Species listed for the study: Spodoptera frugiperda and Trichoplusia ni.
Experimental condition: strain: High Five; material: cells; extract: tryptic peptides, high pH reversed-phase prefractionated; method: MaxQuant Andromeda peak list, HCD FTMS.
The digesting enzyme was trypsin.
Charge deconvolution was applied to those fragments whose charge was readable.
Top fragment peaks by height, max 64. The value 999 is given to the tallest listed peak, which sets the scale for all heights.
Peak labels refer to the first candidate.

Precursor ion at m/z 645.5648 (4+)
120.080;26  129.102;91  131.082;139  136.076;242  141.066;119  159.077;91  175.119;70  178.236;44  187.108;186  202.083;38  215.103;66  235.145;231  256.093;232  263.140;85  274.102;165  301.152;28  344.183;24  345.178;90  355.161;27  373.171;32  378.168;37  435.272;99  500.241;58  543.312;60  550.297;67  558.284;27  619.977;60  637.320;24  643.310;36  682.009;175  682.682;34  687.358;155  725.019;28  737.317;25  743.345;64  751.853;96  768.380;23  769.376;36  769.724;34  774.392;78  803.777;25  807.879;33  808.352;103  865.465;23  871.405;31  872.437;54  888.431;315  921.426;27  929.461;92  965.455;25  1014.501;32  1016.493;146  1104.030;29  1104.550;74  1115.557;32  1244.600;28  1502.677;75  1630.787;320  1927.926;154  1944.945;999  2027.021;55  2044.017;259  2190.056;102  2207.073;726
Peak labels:
| m/z | ion |
|---|---|
| 175.119 | y1 +R |
| 435.272 | y3 +FI |
| 550.297 | y4 +D |
| 687.358 | y5 +H |
| 344.183 | y5(2+) |
| 774.392 | y6 +S |
| 888.431 | y7 +N |
| 1016.493 | y8 +Q |
| 1115.557 | y9 +V |
| 558.284 | y9(2+) |
| 1244.600 | y10 +E |
| 1502.677 | y12 +EE |
| 751.853 | y12(2+) |
| 1630.787 | y13 +K |
| 872.437 | y14(2+) +L |
| 929.461 | y15(2+) +N |
| 619.977 | y15(3+) |
| 1944.945 | y16 +S |
| 2044.017 | y17 +V |
| 682.009 | y17(3+) |
| 2207.073 | y18 +Y |
| 1104.030 | y18(2+) |
| 769.376 | y19(3+) +V |
| 159.077 | b2 +GT |
| 274.102 | b3 +D |
| 373.171 | b4 +V |
| 871.405 | y7-17 |
| 500.241 | y8-17(2+) |
| 743.345 | y12-17(2+) |
| 1927.926 | y16-17 |
| 2190.056 | y18-17 |
| 141.066 | b2-18 |
| 256.093 | b3-18 |
| 355.161 | b4-18 |
| 131.082 | a2 |
| 345.178 | a4 |
| 187.108 | internal VS |
| 202.083 | internal SN |
| 215.103 | internal DV |
| 235.145 | internal VY-28 |
| 263.140 | internal VY |
| 301.152 | internal VSN |
| 378.168 | internal DVY |
| 120.080 | immonium F |
| 136.076 | immonium Y |
Peptide call: GTDVYVSNLKEEEVQNSHDFIR
P(correct): 0.99
PTMs: none; Formula: C111H171N31O40; Theoretical neutral mass: 2578.2300 Da; Share of listed intensity explained: 89%; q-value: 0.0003; Protein match: Protein claret segregational-like (LOC113506225, A0A7E5WVL1); Precursor neutral mass: 2578.230 Da